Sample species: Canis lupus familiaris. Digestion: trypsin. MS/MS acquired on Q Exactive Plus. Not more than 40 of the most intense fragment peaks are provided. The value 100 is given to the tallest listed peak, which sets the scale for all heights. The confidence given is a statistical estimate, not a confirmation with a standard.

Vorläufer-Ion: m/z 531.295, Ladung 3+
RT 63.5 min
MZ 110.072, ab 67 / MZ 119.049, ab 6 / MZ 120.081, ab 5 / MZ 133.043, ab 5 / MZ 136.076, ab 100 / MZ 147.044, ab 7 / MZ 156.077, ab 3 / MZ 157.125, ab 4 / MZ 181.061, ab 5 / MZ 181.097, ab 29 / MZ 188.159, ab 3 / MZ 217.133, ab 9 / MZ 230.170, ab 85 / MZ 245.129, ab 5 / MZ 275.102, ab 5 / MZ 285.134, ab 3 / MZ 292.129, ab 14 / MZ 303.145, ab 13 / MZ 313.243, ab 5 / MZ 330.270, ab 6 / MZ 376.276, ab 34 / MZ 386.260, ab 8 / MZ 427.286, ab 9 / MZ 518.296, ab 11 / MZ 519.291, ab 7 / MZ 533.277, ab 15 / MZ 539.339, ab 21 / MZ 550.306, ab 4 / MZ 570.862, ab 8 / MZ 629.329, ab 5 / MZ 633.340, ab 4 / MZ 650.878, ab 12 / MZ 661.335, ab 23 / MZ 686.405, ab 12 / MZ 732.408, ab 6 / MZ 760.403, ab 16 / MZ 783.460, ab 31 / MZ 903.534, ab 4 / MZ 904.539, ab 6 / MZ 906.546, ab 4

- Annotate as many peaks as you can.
  imm F 120.081
imm C(cam) 133.043
imm Y 136.076
cleaved tag 230.170
b(2)-NH3 275.102
b(2) 292.129
y(1) 376.276
y(2) 539.339
y(5)^2+ 570.862
y(6)^2+ 650.878
y(3) 686.405
y(4) 783.460

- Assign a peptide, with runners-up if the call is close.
  YQC(cam)K(tmt)PFYK(tmt) - 0.99